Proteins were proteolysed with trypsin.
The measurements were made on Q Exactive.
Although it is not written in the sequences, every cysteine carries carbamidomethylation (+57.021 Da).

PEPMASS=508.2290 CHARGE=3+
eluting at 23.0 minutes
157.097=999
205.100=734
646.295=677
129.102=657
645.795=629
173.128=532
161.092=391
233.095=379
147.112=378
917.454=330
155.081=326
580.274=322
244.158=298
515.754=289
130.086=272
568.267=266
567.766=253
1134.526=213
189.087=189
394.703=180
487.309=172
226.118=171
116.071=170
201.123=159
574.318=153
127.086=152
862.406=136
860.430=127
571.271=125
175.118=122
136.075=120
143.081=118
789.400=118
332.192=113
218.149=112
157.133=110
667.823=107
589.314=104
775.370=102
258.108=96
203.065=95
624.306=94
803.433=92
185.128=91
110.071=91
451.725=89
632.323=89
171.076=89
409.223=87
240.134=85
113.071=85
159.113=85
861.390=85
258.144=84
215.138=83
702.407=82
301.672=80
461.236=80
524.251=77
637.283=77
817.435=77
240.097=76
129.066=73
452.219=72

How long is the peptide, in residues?
Residues: 13.

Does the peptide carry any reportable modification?
None to report.

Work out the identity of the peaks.
175.118,y1
487.309,y4
244.158,y4(2+)
301.672,y5(2+)
394.703,y7(2+)
451.725,y8(2+)
515.754,y9(2+)
580.274,y10(2+)
645.795,y11(2+)
233.095,b2
571.271,y10-H2O(2+)
637.283,y11-NH3(2+)
205.100,a2
646.295,y11(2+) iso1

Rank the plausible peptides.
TMMEQNGEDVRGR
ID confidence: high, 99%
Other possibilities: none close
Likely interfering peptide: TSSLSDDDKLENAK, charge 3, m/z 508.25; its peaks: y1 147.112, b2 189.087, y2 218.149, y3 332.192, y4 461.236, y5 574.318, y7 817.435, y10 1134.526